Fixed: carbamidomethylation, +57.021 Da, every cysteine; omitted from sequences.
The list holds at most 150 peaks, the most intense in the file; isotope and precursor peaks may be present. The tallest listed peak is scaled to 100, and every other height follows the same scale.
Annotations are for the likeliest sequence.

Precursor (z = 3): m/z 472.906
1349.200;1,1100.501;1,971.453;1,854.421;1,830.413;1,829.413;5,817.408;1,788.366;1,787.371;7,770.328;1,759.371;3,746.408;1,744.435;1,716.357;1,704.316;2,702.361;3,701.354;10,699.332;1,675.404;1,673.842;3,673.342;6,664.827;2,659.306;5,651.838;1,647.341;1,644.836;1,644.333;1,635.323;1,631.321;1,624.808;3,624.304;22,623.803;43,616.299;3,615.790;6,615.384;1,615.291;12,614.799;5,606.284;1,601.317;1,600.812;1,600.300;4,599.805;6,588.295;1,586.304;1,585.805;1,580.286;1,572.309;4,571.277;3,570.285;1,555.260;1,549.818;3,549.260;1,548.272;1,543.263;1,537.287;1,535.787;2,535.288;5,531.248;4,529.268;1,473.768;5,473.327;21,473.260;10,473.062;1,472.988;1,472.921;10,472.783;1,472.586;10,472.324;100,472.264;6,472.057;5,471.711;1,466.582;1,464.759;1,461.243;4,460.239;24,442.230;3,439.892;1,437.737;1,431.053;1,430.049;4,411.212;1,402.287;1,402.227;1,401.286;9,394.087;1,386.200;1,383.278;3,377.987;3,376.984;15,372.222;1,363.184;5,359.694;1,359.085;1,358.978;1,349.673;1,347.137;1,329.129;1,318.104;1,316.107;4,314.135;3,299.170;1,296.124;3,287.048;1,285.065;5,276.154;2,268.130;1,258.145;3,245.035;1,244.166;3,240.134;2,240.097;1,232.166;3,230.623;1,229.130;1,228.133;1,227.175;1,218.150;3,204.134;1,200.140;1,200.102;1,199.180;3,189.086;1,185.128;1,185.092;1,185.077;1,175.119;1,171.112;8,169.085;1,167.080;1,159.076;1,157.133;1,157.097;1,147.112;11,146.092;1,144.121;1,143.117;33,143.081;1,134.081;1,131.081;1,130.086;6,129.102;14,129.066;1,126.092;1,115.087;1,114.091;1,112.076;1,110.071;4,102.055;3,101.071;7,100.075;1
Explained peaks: 147.112 [y1 +K], 276.154 [y2 +E], 363.184 [y3 +S], 460.239 [y4 +P], 230.623 [y4^2], 588.295 [y5 +Q], 716.357 [y6 +Q], 580.286 [y10^2], 623.803 [y11^2 +S], 673.342 [y12^2 +V], 171.112 [b2 +AV], 258.145 [b3 +S], 572.309 [b6 +RSA], 701.354 [b7 +E], 829.413 [b8 +Q], 571.277 [b11^2 +QPS], 129.102 [y1-H2O], 130.086 [y1-NH3], 442.230 [y4-H2O], 570.285 [y5-H2O], 699.332 [y6-NH3], 349.673 [y6-H2O^2], 614.799 [y11-H2O^2], 615.291 [y11-NH3^2], 664.827 [y12-NH3^2], 240.134 [b3-H2O], 143.117 [a2], 131.081 [int. SA-CO], 157.097 [int. PS-CO], 159.076 [int. SA], 167.080 [int. PS-H2O], 185.092 [int. PS], 296.124 [int. PSE-H2O], 314.135 [int. PSE], 101.071 [imm(Q)], 102.055 [imm(E)], 144.121 [a2 M+1], 461.243 [y4 M+1], 615.790 [y11-NH3^2 M+1], 624.304 [y11^2 M+1], 624.808 [y11^2 M+2], 673.842 [y12^2 M+1], 702.361 [b7 M+1], 830.413 [b8 M+1]
Leading candidate: AVSRSAEQQPSEK, almost certain
Modified residues: none
Elemental formula: C57H97N19O23
Calculated mass: 1415.7005 Da
Matched intensity: 44%
Bond coverage: 10 of 12
From protein: Calpastatin (CAST, P20810)
Taxon: Homo sapiens
Order not shown by the fragments: R4-A6

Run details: The sample analysed here came from Homo sapiens. Sample conditions: material: colorectal tissue, microdissected cells (FFPE); clinical group: normal mucosa. Protein cleavage by trypsin. Peptide fragmentation: HCD.